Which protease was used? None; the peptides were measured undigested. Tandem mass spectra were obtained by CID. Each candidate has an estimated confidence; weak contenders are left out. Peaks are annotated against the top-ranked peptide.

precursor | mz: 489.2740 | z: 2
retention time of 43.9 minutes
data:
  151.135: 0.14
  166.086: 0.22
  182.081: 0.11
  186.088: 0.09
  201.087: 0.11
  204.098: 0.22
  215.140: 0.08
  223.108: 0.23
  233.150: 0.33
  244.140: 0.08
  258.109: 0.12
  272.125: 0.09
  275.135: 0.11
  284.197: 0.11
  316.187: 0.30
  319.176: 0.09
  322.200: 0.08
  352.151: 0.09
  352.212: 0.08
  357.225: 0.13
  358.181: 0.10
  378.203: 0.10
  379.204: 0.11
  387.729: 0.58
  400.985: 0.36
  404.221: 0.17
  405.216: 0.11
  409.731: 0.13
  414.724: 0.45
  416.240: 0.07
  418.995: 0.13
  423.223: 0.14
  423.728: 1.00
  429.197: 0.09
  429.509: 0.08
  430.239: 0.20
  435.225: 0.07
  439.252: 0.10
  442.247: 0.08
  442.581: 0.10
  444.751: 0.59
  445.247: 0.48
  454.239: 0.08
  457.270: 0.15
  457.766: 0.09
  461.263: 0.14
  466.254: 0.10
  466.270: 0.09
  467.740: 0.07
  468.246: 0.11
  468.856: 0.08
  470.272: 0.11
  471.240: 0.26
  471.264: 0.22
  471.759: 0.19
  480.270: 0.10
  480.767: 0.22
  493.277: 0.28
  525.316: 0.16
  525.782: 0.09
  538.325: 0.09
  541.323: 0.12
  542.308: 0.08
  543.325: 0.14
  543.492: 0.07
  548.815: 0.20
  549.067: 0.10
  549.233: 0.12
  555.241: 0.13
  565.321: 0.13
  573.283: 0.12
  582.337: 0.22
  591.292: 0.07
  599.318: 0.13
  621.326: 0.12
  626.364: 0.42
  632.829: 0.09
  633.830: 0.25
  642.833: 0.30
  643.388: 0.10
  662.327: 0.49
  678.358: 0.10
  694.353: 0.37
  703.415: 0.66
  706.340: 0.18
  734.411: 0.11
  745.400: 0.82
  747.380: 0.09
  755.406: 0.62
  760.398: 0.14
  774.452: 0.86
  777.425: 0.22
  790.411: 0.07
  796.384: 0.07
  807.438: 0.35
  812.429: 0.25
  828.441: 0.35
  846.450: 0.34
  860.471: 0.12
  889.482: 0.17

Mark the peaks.
215.140 y2-H2O; 233.150 y2; 244.140 b2; 357.225 b3; 378.203 y3-H2O; 414.724 b8-H2O++; 423.728 b8++; 435.225 y4-H2O; 480.270 precursor-H2O++; 480.767 precursor-NH3++; 525.316 b5; 582.337 b6; 621.326 y6; 734.411 y7; 745.400 b7; 828.441 b8-H2O; 846.450 b8

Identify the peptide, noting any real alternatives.
SRLPAGYTL
How sure: confident
Lower-ranked matches: -
Another precursor seems to contribute: AELRGVEGF/2 at m/z 489.26, with 166.086 y1; 201.087 b2; 223.108 y2; 352.151 y3; 470.272 b4; 626.364 b6; 755.406 b7; 777.425 y7; 812.429 b8